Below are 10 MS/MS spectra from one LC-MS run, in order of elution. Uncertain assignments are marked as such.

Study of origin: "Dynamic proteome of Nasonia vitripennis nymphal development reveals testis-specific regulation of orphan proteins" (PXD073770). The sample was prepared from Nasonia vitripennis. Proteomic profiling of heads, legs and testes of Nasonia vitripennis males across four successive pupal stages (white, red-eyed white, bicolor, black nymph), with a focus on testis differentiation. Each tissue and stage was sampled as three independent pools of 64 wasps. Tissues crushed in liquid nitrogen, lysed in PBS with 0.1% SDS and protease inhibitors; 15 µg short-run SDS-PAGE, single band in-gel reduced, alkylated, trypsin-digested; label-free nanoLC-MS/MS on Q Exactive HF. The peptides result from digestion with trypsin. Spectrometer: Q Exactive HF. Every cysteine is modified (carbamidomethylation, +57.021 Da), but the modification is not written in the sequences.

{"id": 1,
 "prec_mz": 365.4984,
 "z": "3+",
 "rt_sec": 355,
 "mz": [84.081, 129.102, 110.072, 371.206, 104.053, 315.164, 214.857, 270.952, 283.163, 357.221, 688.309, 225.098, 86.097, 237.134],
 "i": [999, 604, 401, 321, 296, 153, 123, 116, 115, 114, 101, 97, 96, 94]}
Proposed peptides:
1) KMM[+15.9949]DAMHSK | 0.45
2) KM[+15.9949]MDAMHSK | 0.30
3) KMMDAM[+15.9949]HSK | 0.10
The doubt is over which residue is modified.
Assigned peaks under the best match: 84.08 (imm K-NH3), 104.05 (imm M), 110.07 (imm H), 129.10 (y1-H2O), 371.21 (y3), 688.31 (y6)

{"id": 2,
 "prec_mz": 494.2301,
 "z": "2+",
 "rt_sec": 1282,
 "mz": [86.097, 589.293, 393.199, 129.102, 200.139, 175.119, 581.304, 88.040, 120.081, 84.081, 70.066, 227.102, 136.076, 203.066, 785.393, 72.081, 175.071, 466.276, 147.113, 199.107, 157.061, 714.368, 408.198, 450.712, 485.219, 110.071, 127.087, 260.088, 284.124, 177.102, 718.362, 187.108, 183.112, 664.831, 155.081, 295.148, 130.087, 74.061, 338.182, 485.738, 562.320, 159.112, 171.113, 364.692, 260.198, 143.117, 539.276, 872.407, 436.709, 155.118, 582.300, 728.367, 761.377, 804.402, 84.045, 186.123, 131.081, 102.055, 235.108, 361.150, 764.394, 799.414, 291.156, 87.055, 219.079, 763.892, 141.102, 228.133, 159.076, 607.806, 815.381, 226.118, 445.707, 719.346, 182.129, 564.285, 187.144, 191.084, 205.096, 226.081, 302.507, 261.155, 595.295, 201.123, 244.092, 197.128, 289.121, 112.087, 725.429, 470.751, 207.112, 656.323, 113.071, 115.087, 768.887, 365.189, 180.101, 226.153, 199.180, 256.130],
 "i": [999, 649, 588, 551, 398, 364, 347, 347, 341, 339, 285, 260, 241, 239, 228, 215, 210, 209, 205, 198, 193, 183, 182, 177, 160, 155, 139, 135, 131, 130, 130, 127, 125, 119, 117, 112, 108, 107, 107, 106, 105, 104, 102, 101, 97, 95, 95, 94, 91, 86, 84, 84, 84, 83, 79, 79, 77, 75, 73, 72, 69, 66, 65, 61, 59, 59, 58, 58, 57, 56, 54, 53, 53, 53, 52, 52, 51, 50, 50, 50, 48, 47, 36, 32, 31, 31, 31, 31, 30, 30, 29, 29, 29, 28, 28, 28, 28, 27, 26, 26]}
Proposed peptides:
1) SDGFDKYR | 0.99
Assigned peaks: 84.08 (imm K-NH3), 88.04 (imm D), 112.09 (imm R-NH3), 120.08 (imm F), 136.08 (imm Y), 175.07 (a2), 175.12 (y1), 203.07 (b2), 260.09 (b3), 291.16 (y4^2), 338.18 (y2), 364.69 (y5^2), 393.20 (y6^2), 450.71 (y7^2), 466.28 (y3), 485.22 (parent-H2O^2), 581.30 (y4), 728.37 (y5), 785.39 (y6)

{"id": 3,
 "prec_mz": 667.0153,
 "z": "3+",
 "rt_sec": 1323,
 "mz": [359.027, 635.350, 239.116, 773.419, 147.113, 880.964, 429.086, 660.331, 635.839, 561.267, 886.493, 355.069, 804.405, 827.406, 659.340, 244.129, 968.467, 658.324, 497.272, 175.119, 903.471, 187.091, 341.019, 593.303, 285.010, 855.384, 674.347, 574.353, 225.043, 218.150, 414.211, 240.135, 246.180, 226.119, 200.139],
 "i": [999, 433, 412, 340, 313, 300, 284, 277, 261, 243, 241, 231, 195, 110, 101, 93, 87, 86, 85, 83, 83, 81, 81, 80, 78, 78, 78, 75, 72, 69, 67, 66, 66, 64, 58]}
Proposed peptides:
1) THNAM[+15.9949]NVALKVDDAKEVK | 0.90
Assigned peaks: 147.11 (y1), 239.12 (b2), 246.18 (y2), 574.35 (y5), 804.41 (y7), 855.38 (b8), 880.96 (y16^2), 903.47 (y8), 968.47 (b9)

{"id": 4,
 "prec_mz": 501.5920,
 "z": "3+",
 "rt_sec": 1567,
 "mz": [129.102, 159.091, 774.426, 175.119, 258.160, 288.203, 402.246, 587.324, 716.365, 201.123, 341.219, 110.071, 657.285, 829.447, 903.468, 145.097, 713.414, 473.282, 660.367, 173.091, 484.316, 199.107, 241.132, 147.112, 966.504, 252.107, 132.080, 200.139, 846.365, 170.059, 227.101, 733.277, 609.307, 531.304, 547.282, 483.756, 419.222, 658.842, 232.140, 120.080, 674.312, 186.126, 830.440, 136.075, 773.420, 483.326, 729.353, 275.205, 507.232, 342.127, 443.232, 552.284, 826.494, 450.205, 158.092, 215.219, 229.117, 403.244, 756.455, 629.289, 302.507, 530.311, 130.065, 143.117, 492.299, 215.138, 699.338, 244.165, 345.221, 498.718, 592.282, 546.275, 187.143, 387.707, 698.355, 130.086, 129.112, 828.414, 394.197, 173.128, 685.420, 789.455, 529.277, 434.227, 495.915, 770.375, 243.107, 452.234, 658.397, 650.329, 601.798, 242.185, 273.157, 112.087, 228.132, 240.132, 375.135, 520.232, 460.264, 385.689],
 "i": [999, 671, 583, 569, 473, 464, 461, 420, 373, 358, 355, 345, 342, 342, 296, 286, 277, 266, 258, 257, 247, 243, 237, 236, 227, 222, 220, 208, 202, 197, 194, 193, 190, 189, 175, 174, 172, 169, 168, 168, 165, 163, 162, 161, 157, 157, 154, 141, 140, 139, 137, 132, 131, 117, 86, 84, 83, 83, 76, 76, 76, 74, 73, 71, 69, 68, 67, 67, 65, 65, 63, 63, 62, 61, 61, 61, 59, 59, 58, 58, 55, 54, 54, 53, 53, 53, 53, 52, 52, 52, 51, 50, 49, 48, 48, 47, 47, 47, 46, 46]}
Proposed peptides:
1) WVNHHLENAGIGR | 0.99
Assigned peaks: 110.07 (imm H), 112.09 (imm R-NH3), 129.11 (imm R), 158.09 (y1-NH3), 159.09 (imm W), 175.12 (y1), 228.13 (int GIG), 232.14 (y2), 243.11 (int NAG), 258.16 (a2), 345.22 (y3), 385.69 (b6-NH3^2), 394.20 (b6^2), 402.25 (y4), 450.21 (b7-NH3^2), 473.28 (y5), 483.76 (y9^2), 495.92 (parent-NH3^3), 507.23 (b8-NH3^2), 520.23 (b4-NH3), 552.28 (y10^2), 587.32 (y6), 609.31 (y11^2), 650.33 (y12-NH3^2), 657.29 (b5-NH3), 658.84 (y12^2), 674.31 (b5), 698.36 (y7-H2O), 699.34 (y7-NH3), 716.37 (y7), 770.38 (b6-NH3), 829.45 (y8), 966.50 (y9)

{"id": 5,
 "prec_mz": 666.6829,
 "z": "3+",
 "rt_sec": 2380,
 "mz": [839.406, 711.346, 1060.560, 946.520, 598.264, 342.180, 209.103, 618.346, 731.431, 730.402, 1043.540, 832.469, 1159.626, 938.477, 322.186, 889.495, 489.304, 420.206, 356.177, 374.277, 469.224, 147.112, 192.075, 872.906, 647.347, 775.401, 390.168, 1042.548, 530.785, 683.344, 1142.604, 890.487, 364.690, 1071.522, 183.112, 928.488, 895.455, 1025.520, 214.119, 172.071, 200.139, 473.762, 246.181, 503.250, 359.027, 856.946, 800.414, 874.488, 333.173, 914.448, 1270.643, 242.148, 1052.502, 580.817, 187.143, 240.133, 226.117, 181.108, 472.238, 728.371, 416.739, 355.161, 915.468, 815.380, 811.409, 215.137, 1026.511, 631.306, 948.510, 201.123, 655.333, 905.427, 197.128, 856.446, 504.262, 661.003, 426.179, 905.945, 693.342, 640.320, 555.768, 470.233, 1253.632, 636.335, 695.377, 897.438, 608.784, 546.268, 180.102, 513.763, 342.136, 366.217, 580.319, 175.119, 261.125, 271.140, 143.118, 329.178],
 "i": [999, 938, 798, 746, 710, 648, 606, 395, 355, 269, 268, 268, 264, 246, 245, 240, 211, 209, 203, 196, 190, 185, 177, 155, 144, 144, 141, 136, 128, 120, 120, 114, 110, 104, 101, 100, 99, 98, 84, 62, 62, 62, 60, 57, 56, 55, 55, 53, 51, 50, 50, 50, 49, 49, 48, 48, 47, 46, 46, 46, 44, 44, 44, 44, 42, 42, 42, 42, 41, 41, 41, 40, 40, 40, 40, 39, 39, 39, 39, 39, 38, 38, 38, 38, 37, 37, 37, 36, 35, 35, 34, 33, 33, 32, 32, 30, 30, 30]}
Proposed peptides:
1) AHIM[+15.9949]EIQVNGGTIEDKVK | 0.99
Assigned peaks: 147.11 (y1), 172.07 (int NG), 181.11 (a2), 187.14 (int TI-CO), 197.13 (int TI-H2O), 209.10 (b2), 214.12 (int VN), 215.14 (int TI), 242.15 (int IQ), 246.18 (y2), 261.13 (int IM[+15.9949]), 271.14 (int VNG), 322.19 (b3), 329.18 (int GGTI), 356.18 (b6^2), 366.22 (y6^2), 374.28 (y3), 390.17 (int IM[+15.9949]E), 416.74 (y7^2), 420.21 (b7^2), 469.22 (b4), 472.24 (int EDKV), 473.76 (y9^2), 489.30 (y4), 503.25 (int IM[+15.9949]EI), 530.79 (y10^2), 546.27 (b10-H2O^2), 580.32 (y11^2), 598.26 (b5), 618.35 (y5), 647.35 (b6-CH4SO), 661.00 (parent-NH3^3), 693.34 (b6-H2O), 711.35 (b6), 731.43 (y6), 811.41 (a7), 832.47 (y7), 839.41 (b7), 889.50 (y8), 938.48 (b8), 946.52 (y9), 1042.55 (y10-H2O), 1043.54 (y10-NH3), 1060.56 (y10), 1142.60 (y11-NH3), 1159.63 (y11)

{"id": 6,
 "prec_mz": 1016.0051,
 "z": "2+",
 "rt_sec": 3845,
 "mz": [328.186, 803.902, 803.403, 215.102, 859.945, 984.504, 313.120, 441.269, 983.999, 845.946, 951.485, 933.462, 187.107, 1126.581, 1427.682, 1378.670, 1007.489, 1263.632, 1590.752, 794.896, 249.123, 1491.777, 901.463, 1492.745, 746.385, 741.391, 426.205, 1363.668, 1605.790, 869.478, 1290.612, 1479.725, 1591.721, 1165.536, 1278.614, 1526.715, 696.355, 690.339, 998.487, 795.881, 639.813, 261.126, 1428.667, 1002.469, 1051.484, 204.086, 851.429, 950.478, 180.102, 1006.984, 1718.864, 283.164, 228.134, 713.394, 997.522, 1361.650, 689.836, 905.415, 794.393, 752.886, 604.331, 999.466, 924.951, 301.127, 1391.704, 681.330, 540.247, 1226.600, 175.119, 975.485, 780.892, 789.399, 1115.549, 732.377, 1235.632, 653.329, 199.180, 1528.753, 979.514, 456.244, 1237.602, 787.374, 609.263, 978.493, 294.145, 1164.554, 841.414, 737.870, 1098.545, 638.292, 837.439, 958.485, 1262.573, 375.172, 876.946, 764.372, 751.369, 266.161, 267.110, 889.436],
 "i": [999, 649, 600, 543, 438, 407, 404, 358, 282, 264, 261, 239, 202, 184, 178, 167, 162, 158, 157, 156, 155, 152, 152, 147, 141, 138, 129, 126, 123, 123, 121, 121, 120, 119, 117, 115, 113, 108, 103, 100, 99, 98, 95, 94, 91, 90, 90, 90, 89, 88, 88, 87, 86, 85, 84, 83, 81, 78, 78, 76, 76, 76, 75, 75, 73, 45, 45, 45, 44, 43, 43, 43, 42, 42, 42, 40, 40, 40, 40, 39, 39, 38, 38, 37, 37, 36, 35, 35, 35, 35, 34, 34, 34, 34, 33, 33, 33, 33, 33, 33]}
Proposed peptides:
1) DVLIYHKQEHDLNIM[+15.9949]F | 0.99
Assigned peaks: 187.11 (a2), 215.10 (b2), 228.13 (int LN), 249.12 (y2-CH4SO), 261.13 (int IM[+15.9949]), 266.16 (int HK), 267.11 (int EH), 301.13 (int YH), 313.12 (y2), 328.19 (b3), 426.21 (y3), 441.27 (b4), 456.24 (int DLNI), 540.25 (y4), 604.33 (b5), 653.33 (y5), 681.33 (b11-NH3^2), 689.84 (b11^2), 690.34 (b11^2 iso1), 713.39 (a6), 737.87 (b12-NH3^2), 741.39 (b6), 746.39 (b12^2), 794.39 (b13-H2O^2), 794.90 (b13-NH3^2), 795.88 (y12^2), 803.40 (b13^2), 803.90 (b13^2 iso1), 841.41 (y7-CH4SO), 851.43 (b14-NH3^2), 859.95 (b14^2), 869.48 (b7), 905.42 (y7), 924.95 (b15-NH3^2), 933.46 (b15^2), 958.49 (y15^2), 984.00 (parent-CH4SO^2), 984.50 (parent-CH4SO^2 iso1), 1006.98 (parent-H2O^2), 1007.49 (parent-NH3^2), 1126.58 (b9), 1263.63 (b10), 1290.61 (y10), 1361.65 (b11-NH3), 1363.67 (y11-CH4SO), 1378.67 (b11), 1427.68 (y11), 1590.75 (y12), 1605.79 (b13), 1718.86 (b14)

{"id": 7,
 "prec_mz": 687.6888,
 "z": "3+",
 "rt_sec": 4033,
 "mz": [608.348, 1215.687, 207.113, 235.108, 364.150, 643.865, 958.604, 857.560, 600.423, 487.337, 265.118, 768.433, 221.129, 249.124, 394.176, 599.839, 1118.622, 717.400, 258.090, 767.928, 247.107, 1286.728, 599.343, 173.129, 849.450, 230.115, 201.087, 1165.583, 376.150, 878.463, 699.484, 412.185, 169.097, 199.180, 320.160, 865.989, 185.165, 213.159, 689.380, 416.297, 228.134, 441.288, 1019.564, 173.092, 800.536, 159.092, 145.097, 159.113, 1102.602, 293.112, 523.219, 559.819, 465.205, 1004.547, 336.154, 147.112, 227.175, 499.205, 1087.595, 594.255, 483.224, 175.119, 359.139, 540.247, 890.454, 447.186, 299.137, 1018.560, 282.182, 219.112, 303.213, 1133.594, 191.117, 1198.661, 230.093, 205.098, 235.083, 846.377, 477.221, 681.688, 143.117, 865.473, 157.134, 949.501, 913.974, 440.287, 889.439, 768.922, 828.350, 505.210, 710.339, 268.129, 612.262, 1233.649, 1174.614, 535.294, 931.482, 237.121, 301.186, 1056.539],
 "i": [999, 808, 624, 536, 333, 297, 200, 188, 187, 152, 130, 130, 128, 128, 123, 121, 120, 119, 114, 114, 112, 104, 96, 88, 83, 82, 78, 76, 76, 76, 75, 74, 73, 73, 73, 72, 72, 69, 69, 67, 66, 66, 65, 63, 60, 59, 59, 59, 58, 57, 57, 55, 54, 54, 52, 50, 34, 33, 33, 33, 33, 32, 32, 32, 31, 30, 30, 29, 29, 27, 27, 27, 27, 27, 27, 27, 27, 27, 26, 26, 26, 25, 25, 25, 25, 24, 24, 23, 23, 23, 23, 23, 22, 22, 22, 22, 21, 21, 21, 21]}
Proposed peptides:
1) YAEYTFAPCTGTVLALRK | 0.99
Assigned peaks: 147.11 (y1), 169.10 (int AP), 173.09 (int AE-CO), 185.17 (int VL-CO), 191.12 (int FA-CO), 201.09 (int AE), 207.11 (a2), 213.16 (int VL), 219.11 (int FA), 221.13 (int TF-CO), 235.11 (b2), 237.12 (int YT-CO), 247.11 (int YT-H2O), 249.12 (int TF), 258.09 (int PC), 265.12 (int YT), 293.11 (int EY), 303.21 (y2), 320.16 (int TFA), 336.15 (a3), 359.14 (int PCT), 364.15 (b3), 394.18 (int YTF-H2O), 412.19 (int YTF), 416.30 (y3), 483.22 (int YTFA), 487.34 (y4), 559.82 (y10^2), 599.34 (y11-H2O^2), 599.84 (y11-NH3^2), 600.42 (y5), 608.35 (y11^2), 643.87 (y12^2), 681.69 (parent-H2O^3), 699.48 (y6), 717.40 (y13^2), 767.93 (y14^2), 768.43 (y14^2 iso1), 800.54 (y7), 828.35 (b7-H2O), 846.38 (b7), 849.45 (y15^2), 857.56 (y8), 913.97 (y16^2), 949.50 (y17^2), 958.60 (y9), 1118.62 (y10), 1198.66 (y11-NH3), 1215.69 (y11), 1286.73 (y12)

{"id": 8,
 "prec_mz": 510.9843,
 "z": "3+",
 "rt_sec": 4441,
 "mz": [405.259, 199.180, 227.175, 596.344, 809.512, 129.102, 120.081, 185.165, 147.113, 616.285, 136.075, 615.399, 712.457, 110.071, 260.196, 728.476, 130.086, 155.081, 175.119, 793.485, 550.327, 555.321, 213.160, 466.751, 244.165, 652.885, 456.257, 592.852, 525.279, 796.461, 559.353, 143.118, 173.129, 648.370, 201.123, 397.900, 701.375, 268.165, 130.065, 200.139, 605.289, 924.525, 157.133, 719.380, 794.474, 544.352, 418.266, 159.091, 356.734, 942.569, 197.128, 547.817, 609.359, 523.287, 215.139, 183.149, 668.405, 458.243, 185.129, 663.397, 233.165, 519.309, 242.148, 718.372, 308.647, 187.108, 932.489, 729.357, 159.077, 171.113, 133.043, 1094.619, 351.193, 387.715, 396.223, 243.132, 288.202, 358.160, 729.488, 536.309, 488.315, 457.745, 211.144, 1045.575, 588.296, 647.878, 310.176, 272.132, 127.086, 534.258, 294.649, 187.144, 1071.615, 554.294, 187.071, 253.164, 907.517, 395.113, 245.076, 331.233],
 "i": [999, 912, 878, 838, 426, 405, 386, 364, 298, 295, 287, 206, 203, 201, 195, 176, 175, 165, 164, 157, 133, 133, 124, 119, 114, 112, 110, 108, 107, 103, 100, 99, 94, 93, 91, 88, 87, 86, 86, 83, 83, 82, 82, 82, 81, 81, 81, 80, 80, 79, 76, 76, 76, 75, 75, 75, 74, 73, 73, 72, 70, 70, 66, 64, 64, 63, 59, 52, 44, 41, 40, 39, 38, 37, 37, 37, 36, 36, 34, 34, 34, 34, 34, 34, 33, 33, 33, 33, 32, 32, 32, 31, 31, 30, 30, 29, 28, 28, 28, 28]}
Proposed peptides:
1) ILIPGLQQLHSALK | 0.99
Assigned peaks: 110.07 (imm H), 129.10 (y1-H2O), 130.09 (y1-NH3), 147.11 (y1), 199.18 (a2), 201.12 (y4-NH3^2), 227.18 (b2), 260.20 (y2), 268.17 (int IPG), 331.23 (y3), 396.22 (int PGLQ), 397.90 (y11^3), 418.27 (y4), 519.31 (y9^2), 547.82 (y10^2), 555.32 (y5), 596.34 (y11^2), 652.89 (y12^2), 668.41 (y6), 796.46 (y7), 924.53 (y8), 1094.62 (y10)

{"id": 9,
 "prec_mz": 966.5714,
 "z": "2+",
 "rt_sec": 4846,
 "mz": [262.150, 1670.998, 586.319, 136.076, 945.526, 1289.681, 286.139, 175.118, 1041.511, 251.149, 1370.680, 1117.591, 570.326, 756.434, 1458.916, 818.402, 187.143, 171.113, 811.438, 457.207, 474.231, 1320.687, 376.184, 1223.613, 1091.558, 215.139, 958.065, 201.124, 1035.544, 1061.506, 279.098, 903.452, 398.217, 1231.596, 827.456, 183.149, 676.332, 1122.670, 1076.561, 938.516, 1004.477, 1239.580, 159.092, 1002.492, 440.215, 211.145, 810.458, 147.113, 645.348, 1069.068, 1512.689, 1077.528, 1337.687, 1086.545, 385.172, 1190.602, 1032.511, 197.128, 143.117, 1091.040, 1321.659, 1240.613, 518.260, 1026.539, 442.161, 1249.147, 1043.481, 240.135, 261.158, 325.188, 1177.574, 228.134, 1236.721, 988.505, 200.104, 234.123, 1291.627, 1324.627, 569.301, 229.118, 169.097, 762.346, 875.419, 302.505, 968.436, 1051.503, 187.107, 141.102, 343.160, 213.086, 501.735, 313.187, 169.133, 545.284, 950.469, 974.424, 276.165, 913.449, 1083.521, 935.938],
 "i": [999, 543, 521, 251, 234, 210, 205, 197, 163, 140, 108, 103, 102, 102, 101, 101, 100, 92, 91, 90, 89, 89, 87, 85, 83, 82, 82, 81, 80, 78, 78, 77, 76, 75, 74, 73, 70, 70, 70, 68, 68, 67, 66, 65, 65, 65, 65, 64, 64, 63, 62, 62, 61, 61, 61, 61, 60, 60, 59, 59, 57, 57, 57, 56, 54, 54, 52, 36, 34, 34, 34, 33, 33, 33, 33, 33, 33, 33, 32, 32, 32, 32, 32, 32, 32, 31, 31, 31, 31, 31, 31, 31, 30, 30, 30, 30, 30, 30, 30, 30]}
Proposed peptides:
1) ALQAGVRNPLLVLLPDSR | 0.90
Assigned peaks: 175.12 (y1), 228.13 (int AGV), 262.15 (y2), 313.19 (b3), 325.19 (int NPL), 457.21 (y4-NH3), 474.23 (y4), 569.30 (y5-H2O), 810.46 (b8), 958.07 (parent-NH3^2), 1236.72 (y11), 1458.92 (b14), 1671.00 (b16)

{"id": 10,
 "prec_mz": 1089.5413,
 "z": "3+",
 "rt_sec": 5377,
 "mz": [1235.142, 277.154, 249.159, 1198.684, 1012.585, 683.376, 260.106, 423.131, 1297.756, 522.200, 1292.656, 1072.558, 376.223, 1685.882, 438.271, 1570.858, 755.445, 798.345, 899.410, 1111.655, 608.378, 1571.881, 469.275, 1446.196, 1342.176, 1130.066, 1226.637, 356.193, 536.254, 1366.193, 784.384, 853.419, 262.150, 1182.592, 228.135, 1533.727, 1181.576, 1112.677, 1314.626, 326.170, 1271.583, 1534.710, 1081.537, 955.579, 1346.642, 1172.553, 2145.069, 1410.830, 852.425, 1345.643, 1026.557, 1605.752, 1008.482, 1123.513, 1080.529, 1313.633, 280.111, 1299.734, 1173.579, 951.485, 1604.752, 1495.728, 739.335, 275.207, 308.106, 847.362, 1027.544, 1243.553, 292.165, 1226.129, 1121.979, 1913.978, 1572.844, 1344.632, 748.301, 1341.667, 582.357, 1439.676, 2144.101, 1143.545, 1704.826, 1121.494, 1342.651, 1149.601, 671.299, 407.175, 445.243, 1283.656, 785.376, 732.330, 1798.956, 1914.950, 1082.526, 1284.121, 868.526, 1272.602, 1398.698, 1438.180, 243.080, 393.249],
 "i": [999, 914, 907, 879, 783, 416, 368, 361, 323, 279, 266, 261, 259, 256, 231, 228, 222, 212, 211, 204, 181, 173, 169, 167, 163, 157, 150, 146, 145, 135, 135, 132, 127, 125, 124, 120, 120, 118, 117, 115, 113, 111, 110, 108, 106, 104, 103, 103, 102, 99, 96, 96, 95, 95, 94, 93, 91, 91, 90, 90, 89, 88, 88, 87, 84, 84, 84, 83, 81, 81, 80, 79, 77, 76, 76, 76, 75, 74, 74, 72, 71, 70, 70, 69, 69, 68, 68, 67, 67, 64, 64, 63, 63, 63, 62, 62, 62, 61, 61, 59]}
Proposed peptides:
1) YIVCFDPLDGSSNIDCLVSVGSIFGIYKK | 0.99
Assigned peaks: 228.14 (int NI), 249.16 (a2), 260.11 (int VC), 275.21 (y2), 277.15 (b2), 280.11 (int CF-CO), 292.17 (int YK), 308.11 (int CF), 326.17 (int DPL), 376.22 (b3), 407.18 (int VCF), 423.13 (int CFD), 438.27 (y3), 469.28 (y8-H2O^2), 522.20 (int VCFD), 536.25 (b4), 608.38 (y5), 755.45 (y6), 798.35 (b6), 868.53 (y7), 955.58 (y8), 1008.48 (b8), 1012.59 (y9), 1072.56 (y20^2), 1111.66 (y10), 1123.51 (b9), 1130.07 (y21^2), 1198.68 (y11), 1226.13 (y23-H2O^2), 1226.64 (y23-NH3^2), 1235.14 (y23^2), 1283.66 (y24-H2O^2), 1284.12 (y24-NH3^2), 1292.66 (y24^2), 1297.76 (y12), 1366.19 (y25^2), 1410.83 (y13), 1446.20 (y26^2), 1495.73 (y27^2), 1570.86 (y14), 1685.88 (y15), 1798.96 (y16), 2144.10 (y20)